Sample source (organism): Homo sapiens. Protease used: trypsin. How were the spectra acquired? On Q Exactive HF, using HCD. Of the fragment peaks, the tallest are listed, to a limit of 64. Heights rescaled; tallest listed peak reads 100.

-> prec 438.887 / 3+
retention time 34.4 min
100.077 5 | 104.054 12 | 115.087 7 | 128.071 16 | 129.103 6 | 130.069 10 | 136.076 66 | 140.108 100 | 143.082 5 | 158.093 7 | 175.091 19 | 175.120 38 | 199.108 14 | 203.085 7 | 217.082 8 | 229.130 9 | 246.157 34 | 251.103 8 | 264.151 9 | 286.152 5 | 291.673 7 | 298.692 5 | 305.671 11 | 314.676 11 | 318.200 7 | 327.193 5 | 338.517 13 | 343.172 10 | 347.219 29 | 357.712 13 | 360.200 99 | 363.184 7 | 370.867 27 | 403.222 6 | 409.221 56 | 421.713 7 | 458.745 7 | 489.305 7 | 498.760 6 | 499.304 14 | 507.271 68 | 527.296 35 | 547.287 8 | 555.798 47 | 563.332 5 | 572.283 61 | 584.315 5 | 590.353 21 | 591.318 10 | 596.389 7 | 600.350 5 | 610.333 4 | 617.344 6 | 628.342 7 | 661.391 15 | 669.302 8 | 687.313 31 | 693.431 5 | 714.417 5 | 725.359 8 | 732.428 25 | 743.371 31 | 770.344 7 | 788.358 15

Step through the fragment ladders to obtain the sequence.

Precursor at m/z 438.887 and 3+, hence neutral mass 1313.639 Da.

In the y series, reading runs from the C-terminus and begins at water plus a proton (19.018):
y1 175.120: +156.102 = R
y2 246.157: +71.037 = A
y3 409.221: +163.064 = Y
y4 572.283: +163.062 = Y
y5 687.313: +115.030 = D
y6 788.358: +101.045 = T
Difference between MH+ and the last y ion: 526.29 = a stretch that the mass alone does not identify

b ladder, starting at 1.007 for a proton, read from the N-terminus:
b2 286.152: +285.145 = a gap that could be E + R, or V + W
b3 343.172: +57.020 = G
b(n) 527.296: +184.124 = a gap that could be A + L/I
b(n) 628.342: +101.046 = T
b(n) 743.371: +115.029 = D

Combined: <285.145>G<184.124>TDYYAR. These steps give only the mass of each gap.

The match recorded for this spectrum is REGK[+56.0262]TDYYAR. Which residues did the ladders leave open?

- RE: calculated 285.144, observed 285.145
- K[+56.0262]: calculated 184.121, observed 184.124
The peptide's calculated mass is 1313.636 Da.

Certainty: 90%
Peak identities:
* 136.076 = Y immonium
* 572.283 = y4
* 409.221 = y3
* 175.120 = y1
* 527.296 = b4
* 246.157 = y2
* 743.371 = b6
* 687.313 = y5
* 788.358 = y6
* 499.304 = a4
* 305.671 = b5-H2O++
* 314.676 = b5++
* 343.172 = b3
* 229.130 = y2-NH3
* 264.151 = b4++
* 217.082 = TD internal
* 725.359 = b6-H2O
* 669.302 = y5-H2O
* 770.344 = y6-H2O
* 363.184 = b6-H2O++
* 628.342 = b5
* 158.093 = y1-NH3
* 286.152 = b2
* 600.350 = a5
* 610.333 = b5-H2O